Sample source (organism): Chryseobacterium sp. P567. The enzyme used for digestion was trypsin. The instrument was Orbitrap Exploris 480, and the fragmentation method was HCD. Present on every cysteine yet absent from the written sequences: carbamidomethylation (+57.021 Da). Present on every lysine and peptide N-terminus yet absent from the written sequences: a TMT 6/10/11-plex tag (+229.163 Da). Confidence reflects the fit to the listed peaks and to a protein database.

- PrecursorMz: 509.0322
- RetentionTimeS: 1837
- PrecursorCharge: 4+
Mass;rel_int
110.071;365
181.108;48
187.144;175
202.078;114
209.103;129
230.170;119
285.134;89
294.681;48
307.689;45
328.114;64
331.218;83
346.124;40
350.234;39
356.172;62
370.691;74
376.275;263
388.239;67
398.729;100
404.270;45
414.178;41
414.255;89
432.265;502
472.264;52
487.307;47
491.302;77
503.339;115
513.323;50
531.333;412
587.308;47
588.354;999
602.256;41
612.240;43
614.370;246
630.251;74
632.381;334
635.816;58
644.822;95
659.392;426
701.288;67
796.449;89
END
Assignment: TTVTLDTEFHAPDK - fairly high
Chemical formula: C85[13C]8H147N19[15N]2O29; Intensity explained: 87%; Bonds covered: 12 of 13; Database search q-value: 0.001; Order not fixed by the main ion series: T7-E8
Fragment assignments: Imm-H (110.07), int HA-CO (181.11), int HA (209.10), intact tag (230.17), int FH (285.13), y3(2+) (294.68), int DTE-H2O (328.11), b1 (331.22), int DTE (346.12), int FHA (356.17), y1 (376.28), y5(2+) (398.73), a2 (404.27), int EFH (414.18), b2-H2O (414.26), b2 (432.27), y6(2+) (472.26), y2 (491.30), a3 (503.34), b3-H2O (513.32), b3 (531.33), y8(2+) (587.31), y3 (588.35), b4-H2O (614.37), b4 (632.38), y9-H2O(2+) (635.82), y9(2+) (644.82), y4 (659.39), y5 (796.45)